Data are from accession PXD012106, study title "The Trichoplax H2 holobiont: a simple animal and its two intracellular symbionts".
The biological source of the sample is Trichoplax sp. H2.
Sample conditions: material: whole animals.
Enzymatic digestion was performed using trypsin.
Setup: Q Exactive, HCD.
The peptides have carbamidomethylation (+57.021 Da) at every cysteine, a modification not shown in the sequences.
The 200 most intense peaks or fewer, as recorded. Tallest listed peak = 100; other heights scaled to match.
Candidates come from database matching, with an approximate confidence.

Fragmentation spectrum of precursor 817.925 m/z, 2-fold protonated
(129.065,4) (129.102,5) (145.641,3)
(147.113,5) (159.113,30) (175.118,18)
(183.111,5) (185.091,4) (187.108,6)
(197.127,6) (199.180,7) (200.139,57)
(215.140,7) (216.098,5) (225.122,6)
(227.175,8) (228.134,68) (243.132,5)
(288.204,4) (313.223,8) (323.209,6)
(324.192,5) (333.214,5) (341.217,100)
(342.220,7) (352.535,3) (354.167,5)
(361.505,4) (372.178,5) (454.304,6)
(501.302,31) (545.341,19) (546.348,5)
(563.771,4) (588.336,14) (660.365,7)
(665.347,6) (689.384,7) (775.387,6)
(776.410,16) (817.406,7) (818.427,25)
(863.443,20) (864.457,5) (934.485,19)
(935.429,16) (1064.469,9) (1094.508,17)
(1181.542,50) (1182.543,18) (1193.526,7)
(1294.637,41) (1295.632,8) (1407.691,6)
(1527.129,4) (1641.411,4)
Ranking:
- NLLLSCASSTSPASVK (prob. 99%)
Modifications: only the fixed ones
Elemental formula: C68H119N19O25S
Intensity explained: 69%
Bond coverage: 12 of 15
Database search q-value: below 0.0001
Order not fixed by the main ion series: N1-L2, P12-A13, S14-V15
Ions assigned: b3 (341.217), b2 (228.134), a2 (200.139), y12 (1181.542), y13 (1294.637), y5 (501.302), y9 (863.443), y10 (934.485), y12 iso1 (1182.543), y11 (1094.508), y8 (776.410), y6 (588.336), y13 iso1 (1295.632), a3 (313.223), internal-LL (227.175), y7 (689.384), internal-LL-CO (199.180), b3 iso1 (342.220), b3-H2O (323.209), y14 (1407.691), b4 (454.304), y1-H2O (129.102), y1 (147.113), y3 (333.214), b3-NH3 (324.192), internal-SP (185.091)
Likely also present: SVTNLDKQEEIEECDDSGILR/3 at m/z 817.38, with y1 (175.118), b2 (187.108), y2 (288.204), y5 (545.341), y6 (660.365), y8 (935.429), y9 (1064.469)